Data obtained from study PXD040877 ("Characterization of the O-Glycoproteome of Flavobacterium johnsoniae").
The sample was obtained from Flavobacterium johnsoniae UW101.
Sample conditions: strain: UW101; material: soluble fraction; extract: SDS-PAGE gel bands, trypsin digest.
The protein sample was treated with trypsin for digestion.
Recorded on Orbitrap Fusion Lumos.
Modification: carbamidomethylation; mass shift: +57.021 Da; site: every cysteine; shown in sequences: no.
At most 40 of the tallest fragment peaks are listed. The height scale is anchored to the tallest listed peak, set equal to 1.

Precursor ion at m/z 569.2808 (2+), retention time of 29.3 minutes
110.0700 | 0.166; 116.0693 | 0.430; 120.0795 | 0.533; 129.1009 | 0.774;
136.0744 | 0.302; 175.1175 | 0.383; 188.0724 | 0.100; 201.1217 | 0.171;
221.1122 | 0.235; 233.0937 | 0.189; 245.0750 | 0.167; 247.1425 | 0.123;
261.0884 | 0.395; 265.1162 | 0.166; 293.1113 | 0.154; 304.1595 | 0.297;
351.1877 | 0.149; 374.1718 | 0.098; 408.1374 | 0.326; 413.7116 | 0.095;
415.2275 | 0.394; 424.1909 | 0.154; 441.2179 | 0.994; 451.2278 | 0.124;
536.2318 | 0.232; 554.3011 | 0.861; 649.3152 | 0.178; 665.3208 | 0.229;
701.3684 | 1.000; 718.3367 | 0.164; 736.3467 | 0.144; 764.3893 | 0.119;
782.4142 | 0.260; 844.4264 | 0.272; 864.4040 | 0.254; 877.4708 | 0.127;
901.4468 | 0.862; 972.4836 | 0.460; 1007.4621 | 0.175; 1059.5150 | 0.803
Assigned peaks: 415.2275 y4, 665.3208 y6, 764.3893 y7, 877.4708 y8, 261.0884 b2, 374.1718 b3, 129.1009 y1-18, 233.0937 a2, 136.0744 immonium Y
Best candidate: MELVSYPNGK (90%)
PTMs: none
Formula: C50H80N12O16S
Precursor mass error: -5.8 ppm
Share of listed intensity explained: 20%
Bond coverage: 4 of 9
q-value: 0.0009
Species: Flavobacterium johnsoniae
Observed mass: 1136.547 Da
Residues whose order the peaks leave open: M1-E2, S5-Y6, P7-K10